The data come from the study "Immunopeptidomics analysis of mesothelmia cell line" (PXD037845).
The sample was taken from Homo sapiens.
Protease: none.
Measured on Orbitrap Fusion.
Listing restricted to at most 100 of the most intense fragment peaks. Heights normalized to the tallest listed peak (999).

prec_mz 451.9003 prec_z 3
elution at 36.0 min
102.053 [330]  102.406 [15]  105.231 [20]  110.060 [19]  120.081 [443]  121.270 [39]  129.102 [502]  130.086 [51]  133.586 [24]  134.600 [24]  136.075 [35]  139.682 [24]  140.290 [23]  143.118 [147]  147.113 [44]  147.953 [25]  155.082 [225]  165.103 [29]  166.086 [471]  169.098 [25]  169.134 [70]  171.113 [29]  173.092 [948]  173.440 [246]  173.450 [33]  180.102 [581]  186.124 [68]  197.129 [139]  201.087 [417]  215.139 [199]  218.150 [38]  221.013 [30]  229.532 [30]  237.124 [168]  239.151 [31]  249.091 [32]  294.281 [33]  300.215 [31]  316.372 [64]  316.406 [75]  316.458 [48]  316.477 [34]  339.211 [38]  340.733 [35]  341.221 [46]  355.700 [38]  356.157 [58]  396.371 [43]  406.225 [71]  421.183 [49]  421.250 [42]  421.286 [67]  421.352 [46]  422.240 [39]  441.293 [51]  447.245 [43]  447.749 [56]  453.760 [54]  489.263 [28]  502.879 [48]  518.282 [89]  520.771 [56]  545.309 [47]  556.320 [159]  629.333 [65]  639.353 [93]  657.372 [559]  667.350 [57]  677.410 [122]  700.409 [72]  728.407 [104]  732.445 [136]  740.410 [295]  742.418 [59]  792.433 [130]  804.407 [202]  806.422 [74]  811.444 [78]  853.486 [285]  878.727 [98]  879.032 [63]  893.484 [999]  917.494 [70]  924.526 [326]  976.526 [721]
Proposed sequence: AELM(+15.99)TDRVGKAF
Confidence: 99%
Elemental formula: C58H96N16O19S | Monoisotopic mass: 1352.6758 Da | Mass error: +2.4 ppm | Bonds covered: 7 of 11 | Protein match: AF4/FMR2 family member 1 (AFF1, P51825) | Position in protein: 978-989 | Protein's organism: Homo sapiens | Neutral mass: 1352.679 Da
Assignments:
  166.09 y1
  237.12 y2
  422.24 y4
  677.41 y6
  339.21 y6²⁺
  792.43 y7
  893.48 y8
  447.25 y8²⁺
  201.09 b2
  976.53 y9-CH4SO
  173.09 a2
  441.29 RVGK internal
  120.08 Imm-F